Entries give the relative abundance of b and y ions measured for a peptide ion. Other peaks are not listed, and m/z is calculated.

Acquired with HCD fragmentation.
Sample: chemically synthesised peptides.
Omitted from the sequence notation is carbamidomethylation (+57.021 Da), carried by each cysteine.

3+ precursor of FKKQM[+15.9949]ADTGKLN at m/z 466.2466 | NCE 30
718.373; 31 "y7"
647.336; 53 "y6"
625.332; 88 "y11^2"
576.298; 62 "b10^2"
561.285; 94 "y10^2"
532.309; 81 "y5"
433.208; 25 "y8^2"
431.261; 41 "y4"
276.171; 25 "b2"
266.658; 16 "y5^2"
246.145; 31 "y2"
133.061; 100 "y1"

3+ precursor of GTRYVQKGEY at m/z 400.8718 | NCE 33
833.463; 5 "b7"
705.368; 51 "b6"
624.299; 27 "y5"
577.309; 44 "b5"
572.293; 10 "y9^2"
521.769; 22 "y8^2"
510.267; 37 "b9^2"
496.240; 54 "y4"
478.241; 90 "b4"
445.746; 29 "b8^2"
417.235; 10 "b7^2"
368.145; 2 "y3"
353.188; 3 "b6^2"
315.178; 100 "b3"
311.124; 3 "y2"
289.158; 5 "b5^2"
182.081; 84 "y1"
159.076; 24 "b2"

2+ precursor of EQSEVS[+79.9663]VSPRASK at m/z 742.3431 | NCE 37
1010.503; 9 "y9"
911.435; 22 "y8"
744.436; 6 "y7"
645.368; 6 "y6"
558.336; 100 "y5"
474.183; 8 "b4"
461.283; 6 "y4"
345.140; 16 "b3"
305.182; 5 "y3"
258.108; 40 "b2"
234.145; 8 "y2"
147.113; 8 "y1"

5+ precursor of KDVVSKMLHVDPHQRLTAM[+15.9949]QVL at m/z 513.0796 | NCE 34
1252.672; 1 "b11"
1102.077; 1 "b19^2"
901.518; 2 "b8"
887.475; 1 "y15^2"
807.925; 1 "b14^2"
788.433; 2 "b7"
777.740; 2 "b20^3"
773.421; 1 "y20^3"
735.054; 16 "b19^3"
686.042; 17 "b18^3"
675.366; 2 "b12^2"
662.363; 5 "b17^3"
655.356; 1 "y11^2"
628.681; 2 "b16^3"
626.840; 100 "b11^2"
577.301; 4 "y5"
569.326; 7 "b10^2"
529.298; 3 "b5"
519.792; 11 "b9^2"
496.266; 3 "b13^3"
474.271; 2 "y8^2"
442.266; 6 "b4"
418.229; 7 "b11^3"
394.720; 1 "b7^2"
343.198; 9 "b3"
244.129; 10 "b2"
231.170; 6 "y2"
132.102; 54 "y1"

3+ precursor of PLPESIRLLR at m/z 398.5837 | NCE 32
548.846; 12 "y9^2"
492.303; 100 "y8^2"
443.777; 6 "y7^2"
401.287; 2 "y3"
379.256; 11 "y6^2"
211.144; 5 "b2"
175.119; 8 "y1"

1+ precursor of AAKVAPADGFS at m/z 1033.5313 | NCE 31
928.489; 11 "b10"
891.457; 6 "y9"
781.420; 2 "b9"
724.399; 12 "b8"
664.294; 37 "y7"
609.372; 4 "b7"
593.257; 100 "y6"
538.335; 4 "b6"
441.282; 43 "b5"
425.167; 3 "y4"
370.245; 32 "b4"
271.176; 9 "b3"

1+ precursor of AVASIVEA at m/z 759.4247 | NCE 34
541.334; 6 "b6"
442.266; 51 "b5"
329.182; 100 "b4"
318.166; 17 "y3"
242.150; 60 "b3"
219.098; 6 "y2"
171.113; 89 "b2"

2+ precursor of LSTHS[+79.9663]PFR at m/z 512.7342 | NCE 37
911.377; 7 "y7"
824.345; 6 "y6"
723.297; 6 "y5"
586.238; 19 "y4"
456.192; 33 "y7^2"
419.240; 100 "y3"
412.676; 30 "y6^2"
362.152; 75 "y5^2"
201.123; 14 "b2"
175.119; 40 "y1"

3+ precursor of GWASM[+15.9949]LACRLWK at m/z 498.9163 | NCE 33
1093.565; 3 "y8"
946.529; 26 "y7"
833.445; 39 "y6"
762.408; 24 "y5"
626.320; 100 "y10^2"
602.377; 4 "y4"
590.802; 39 "y9^2"
547.286; 19 "y8^2"
473.768; 8 "y7^2"
417.226; 5 "y6^2"
333.192; 15 "y2"
315.145; 5 "b3"
244.108; 73 "b2"
147.113; 35 "y1"

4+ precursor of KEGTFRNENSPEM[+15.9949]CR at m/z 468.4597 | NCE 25
708.280; 39 "y5"
695.323; 5 "b12^2"
630.802; 2 "b11^2"
611.228; 30 "y4"
582.276; 99 "b10^2"
538.760; 89 "b9^2"
482.185; 61 "y3"
481.738; 31 "b8^2"
417.217; 5 "b7^2"
416.214; 2 "b4"
398.160; 8 "y6^2"
388.520; 11 "b10^3"
359.509; 2 "b9^3"
354.644; 100 "y5^2"
335.150; 23 "y2"
258.145; 1 "b2"
241.596; 5 "y3^2"
175.119; 5 "y1"

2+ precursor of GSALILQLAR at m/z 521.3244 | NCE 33
897.588; 5 "y8"
826.551; 18 "y7"
713.467; 77 "y6"
600.383; 100 "y5"
487.299; 30 "y4"
442.266; 7 "b5"
359.240; 9 "y3"
329.182; 24 "b4"
300.695; 1 "y5^2"
246.156; 8 "y2"
216.098; 24 "b3"
175.119; 8 "y1"
145.061; 3 "b2"

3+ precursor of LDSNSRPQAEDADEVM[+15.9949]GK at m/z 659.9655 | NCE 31
1399.608; 5 "b13"
1305.563; 3 "y12"
1213.544; 2 "b11"
1080.451; 5 "y10"
1009.414; 6 "y9"
969.475; 3 "b9"
932.903; 63 "y17^2"
916.392; 2 "b17^2"
898.438; 4 "b8"
880.372; 17 "y8"
875.389; 100 "y16^2"
831.873; 18 "y15^2"
774.852; 20 "y14^2"
765.345; 17 "y7"
731.336; 6 "y13^2"
700.308; 3 "b13^2"
694.308; 18 "y6"
673.326; 9 "b6"
653.285; 8 "y12^2"
607.276; 2 "b11^2"
579.281; 14 "y5"
549.762; 2 "b10^2"
485.241; 3 "b9^2"
450.238; 14 "y4"
449.723; 2 "b8^2"
351.170; 27 "y3"
316.150; 5 "b3"
229.118; 65 "b2"
204.134; 18 "y2"
147.113; 4 "y1"